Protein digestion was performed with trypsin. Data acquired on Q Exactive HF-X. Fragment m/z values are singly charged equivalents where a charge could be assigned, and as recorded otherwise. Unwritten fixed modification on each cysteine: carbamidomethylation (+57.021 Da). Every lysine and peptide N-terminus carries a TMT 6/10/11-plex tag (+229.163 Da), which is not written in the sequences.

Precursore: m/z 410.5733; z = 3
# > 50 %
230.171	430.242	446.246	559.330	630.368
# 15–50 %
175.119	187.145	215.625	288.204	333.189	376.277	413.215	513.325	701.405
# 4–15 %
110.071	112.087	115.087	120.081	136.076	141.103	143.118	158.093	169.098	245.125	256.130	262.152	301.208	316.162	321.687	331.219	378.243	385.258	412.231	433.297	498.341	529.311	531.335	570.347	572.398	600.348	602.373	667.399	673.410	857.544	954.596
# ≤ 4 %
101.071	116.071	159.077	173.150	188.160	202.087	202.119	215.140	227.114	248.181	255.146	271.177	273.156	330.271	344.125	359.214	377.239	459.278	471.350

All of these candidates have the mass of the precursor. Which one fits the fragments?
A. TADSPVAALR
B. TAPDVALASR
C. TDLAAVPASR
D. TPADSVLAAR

Option C. Looking at matched b and y ions, we get 3 for A, 4 for B, 12 for C and 2 for D.

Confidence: 99%
Matched peaks: 175.119 is y1 | 262.152 is y2 | 333.189 is y3 | 430.242 is y4 | 215.625 is y4²⁺ | 529.311 is y5 | 600.348 is y6 | 331.219 is b1 | 446.246 is b2 | 559.330 is b3 | 630.368 is b4 | 701.405 is b5 | 158.093 is y1-NH3 | 245.125 is y2-NH3 | 316.162 is y3-NH3 | 412.231 is y4-H2O | 413.215 is y4-NH3 | 531.335 is a3 | 602.373 is a4 | 673.410 is a5 | 141.103 is PA-CO internal | 159.077 is AS internal | 169.098 is PA internal | 256.130 is PAS internal | 112.087 is imm(R-NH3) | 230.171 is tag ion